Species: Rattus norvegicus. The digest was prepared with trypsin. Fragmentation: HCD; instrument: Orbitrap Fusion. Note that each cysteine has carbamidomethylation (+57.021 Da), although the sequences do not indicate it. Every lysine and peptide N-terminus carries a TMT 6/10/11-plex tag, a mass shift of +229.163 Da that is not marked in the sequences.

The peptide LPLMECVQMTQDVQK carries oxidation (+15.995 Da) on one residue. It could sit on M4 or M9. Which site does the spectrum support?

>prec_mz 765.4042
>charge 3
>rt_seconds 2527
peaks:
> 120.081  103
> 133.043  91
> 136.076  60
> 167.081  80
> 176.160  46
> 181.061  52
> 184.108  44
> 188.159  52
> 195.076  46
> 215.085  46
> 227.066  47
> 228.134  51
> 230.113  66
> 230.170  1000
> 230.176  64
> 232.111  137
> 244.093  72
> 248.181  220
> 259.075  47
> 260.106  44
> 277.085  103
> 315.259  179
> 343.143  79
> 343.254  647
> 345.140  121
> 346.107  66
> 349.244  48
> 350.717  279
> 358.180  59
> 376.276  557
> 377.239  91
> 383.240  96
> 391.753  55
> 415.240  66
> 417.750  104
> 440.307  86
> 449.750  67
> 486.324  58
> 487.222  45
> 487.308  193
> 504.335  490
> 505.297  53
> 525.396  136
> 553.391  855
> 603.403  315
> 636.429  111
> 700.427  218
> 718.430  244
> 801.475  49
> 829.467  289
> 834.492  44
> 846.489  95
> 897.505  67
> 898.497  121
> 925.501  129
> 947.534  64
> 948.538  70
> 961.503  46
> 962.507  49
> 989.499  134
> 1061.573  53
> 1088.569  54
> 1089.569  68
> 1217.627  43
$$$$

Position of the modification: M4. Written out: LPLM[+15.9949]ECVQMTQDVQK. Looking at b6 at 989.499 and b7 at 1088.569, the match is with M4, not with M9.

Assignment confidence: secure
Peak assignments: 133.043 imm C(cam), 228.134 int(VQ), 230.113 int(TQ), 230.170 tag ion, 232.111 int(CV-CO), 244.093 int(QD), 259.075 int(M[+15.9949]E-H2O), 260.106 int(CV), 277.085 int(M[+15.9949]E), 315.259 a1, 343.254 b1, 345.140 int(TQD), 350.717 y4-H2O^2, 358.180 int(PLM[+15.9949]), 376.276 y1, 440.307 b2, 486.324 y2-H2O, 487.222 int(PLM[+15.9949]E), 487.308 y2-NH3, 504.335 y2, 525.396 a3, 553.391 b3, 603.403 y3, 636.429 b4-CH4SO, 700.427 b4, 718.430 y4, 801.475 a5, 829.467 b5, 846.489 y5, 925.501 b6-CH4SO, 947.534 y6, 948.538 y6+i, 961.503 a6, 962.507 a6+i, 989.499 b6, 1088.569 b7, 1089.569 b7+i